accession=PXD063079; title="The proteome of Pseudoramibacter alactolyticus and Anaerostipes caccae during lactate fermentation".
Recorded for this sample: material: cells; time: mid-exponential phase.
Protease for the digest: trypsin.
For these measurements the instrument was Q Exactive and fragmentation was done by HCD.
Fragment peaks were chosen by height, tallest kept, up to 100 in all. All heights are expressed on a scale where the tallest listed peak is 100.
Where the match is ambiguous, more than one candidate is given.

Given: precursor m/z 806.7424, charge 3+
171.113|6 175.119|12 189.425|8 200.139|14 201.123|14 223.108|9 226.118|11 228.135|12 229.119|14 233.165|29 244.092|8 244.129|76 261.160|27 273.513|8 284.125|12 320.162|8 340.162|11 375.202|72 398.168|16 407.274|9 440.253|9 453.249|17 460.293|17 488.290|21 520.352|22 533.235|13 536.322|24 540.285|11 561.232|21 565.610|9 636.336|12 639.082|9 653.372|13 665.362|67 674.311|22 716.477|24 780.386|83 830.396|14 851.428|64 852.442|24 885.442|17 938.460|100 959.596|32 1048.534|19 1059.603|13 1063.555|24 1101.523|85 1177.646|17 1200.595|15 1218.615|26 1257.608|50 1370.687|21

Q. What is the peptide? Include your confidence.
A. FLNIPGENYLGVYSAN(+0.98)EFLTR [secure]

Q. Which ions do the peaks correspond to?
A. 175.119 [y1], 536.322 [y4], 665.362 [y5], 780.386 [y6], 851.428 [y7], 938.460 [y8], 1101.523 [y9], 1200.595 [y10], 1257.608 [y11], 1370.687 [y12], 261.160 [b2], 375.202 [b3], 488.290 [b4], 885.442 [b8], 1218.615 [b11], 233.165 [a2], 460.293 [a4], 171.113 [int. LG], 200.139 [int. LN-CO], 228.135 [int. LN], 244.092 [int. EN], 284.125 [int. PGE], 320.162 [int. GVY], 398.168 [int. PGEN], 561.232 [int. PGENY], 674.311 [int. PGENYL]

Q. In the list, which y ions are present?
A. y1, y4, y5, y6, y7, y8, y9, y10, y11 and y12.

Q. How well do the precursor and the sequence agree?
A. The deviation from the calculated m/z of 806.7374 is +6.2 ppm.

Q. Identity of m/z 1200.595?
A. The ion observed at m/z 1200.595 is y10. It represents the last 10 residues (VYSANEFLTR), charge 1+.